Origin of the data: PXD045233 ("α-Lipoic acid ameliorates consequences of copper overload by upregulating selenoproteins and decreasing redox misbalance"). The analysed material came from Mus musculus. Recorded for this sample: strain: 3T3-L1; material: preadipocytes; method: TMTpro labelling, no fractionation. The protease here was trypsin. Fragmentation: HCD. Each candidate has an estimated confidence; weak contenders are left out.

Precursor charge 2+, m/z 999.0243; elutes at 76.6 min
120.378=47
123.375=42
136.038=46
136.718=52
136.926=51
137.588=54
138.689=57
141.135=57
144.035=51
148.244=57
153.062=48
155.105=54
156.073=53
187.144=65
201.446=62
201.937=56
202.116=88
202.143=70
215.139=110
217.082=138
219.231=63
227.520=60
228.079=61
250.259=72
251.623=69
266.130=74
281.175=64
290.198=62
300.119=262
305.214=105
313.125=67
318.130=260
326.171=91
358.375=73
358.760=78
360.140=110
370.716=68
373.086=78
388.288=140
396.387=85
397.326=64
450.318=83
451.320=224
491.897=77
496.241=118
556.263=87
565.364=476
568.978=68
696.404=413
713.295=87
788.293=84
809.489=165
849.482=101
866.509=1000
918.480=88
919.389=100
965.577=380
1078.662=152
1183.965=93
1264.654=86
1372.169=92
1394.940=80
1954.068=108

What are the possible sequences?
  SETITEEELVGLMNK(+304.21) (prob. 0.99)

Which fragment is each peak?
451.320 y(1)
565.364 y(2)
696.404 y(3)
809.489 y(4)
866.509 y(5)
965.577 y(6)
1078.662 y(7)
217.082 b(2)
318.130 b(3)
919.389 b(8)
849.482 y(5)-NH3
300.119 b(3)-H2O
187.144 int(TI-CO)
215.139 int(TI)
360.140 int(TEE)
305.214 intact tag

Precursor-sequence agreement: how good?
Referenced to the computed m/z of 999.0252, the error is -0.9 ppm.

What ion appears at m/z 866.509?
The ion y(5) gives the peak at m/z 866.509; it corresponds to the last 5 residues (GLMNK), charge 1+.

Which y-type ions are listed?
y1, y2, y3, y4, y5, y6 and y7.